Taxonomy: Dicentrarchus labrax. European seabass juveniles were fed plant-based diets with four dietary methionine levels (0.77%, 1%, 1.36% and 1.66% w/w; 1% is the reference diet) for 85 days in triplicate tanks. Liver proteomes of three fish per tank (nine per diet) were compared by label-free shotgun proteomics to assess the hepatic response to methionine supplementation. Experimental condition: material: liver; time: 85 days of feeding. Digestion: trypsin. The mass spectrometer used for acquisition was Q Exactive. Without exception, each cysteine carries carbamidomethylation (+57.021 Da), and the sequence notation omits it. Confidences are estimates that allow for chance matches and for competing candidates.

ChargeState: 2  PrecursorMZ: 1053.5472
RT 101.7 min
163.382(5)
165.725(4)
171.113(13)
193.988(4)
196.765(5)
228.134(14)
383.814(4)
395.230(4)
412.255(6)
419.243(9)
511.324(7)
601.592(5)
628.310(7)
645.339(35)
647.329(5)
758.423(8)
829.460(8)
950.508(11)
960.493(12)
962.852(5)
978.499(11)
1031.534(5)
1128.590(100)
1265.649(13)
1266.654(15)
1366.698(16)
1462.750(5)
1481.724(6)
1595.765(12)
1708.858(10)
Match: VAVQLNDTHPAMAIPELMR (0.99)
Modified residues: none
Elemental formula: C91H152N26O27S2
Mass error: +1.7 ppm
Matched intensity: 87%
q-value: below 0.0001
Precursor neutral mass: 2105.080 Da
Order not shown by the fragments: V1-A2, V3-Q4, P15-E16, L17-R19
Ions assigned:
1128.590: y10
645.339: y5
1366.698: y12
1266.654: y11 M+1
228.134: internal VQ
1265.649: y11
171.113: b2
1595.765: y14
960.493: y8
978.499: b9
950.508: a9
1708.858: y15
419.243: y3
758.423: y6
829.460: y7
511.324: b5
628.310: y5-NH3
412.255: internal AVQL
1481.724: y13
1031.534: y9